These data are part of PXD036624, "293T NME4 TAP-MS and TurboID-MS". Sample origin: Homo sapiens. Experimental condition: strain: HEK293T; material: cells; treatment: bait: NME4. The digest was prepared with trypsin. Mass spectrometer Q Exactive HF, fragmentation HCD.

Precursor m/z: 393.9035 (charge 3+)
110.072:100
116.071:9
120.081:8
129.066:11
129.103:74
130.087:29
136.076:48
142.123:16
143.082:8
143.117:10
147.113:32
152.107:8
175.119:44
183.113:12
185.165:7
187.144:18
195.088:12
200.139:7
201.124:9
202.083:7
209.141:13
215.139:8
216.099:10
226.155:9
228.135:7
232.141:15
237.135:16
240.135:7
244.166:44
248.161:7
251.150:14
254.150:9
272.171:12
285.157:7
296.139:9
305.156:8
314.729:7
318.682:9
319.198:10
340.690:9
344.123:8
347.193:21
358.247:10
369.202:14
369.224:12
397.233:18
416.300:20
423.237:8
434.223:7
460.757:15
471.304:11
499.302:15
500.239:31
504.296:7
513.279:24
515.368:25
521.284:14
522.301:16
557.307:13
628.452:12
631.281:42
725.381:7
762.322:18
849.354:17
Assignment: RGLTAHGINIK (secure, 98%)
PTMs: none; Monoisotopic mass: 1178.6884 Da; Precursor error: +0.2 ppm; Cleavages seen: 5 of 10; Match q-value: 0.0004; Source protein: Probable cysteine--tRNA ligase, mitochondrial (CARS2, Q9HA77); Residues: 531-541; Stretches of unproven order: R1-A5, I8-N9
What each peak is: {"Imm-H": 110.072, "y1-H2O": 129.103, "y1-NH3": 130.087, "y1": 147.113, "y4++": 244.166, "internal GIN": 285.157, "b6++": 318.682, "b7++": 347.193, "internal LTAH": 423.237, "b9++": 460.757, "a5": 471.304, "b5": 499.302}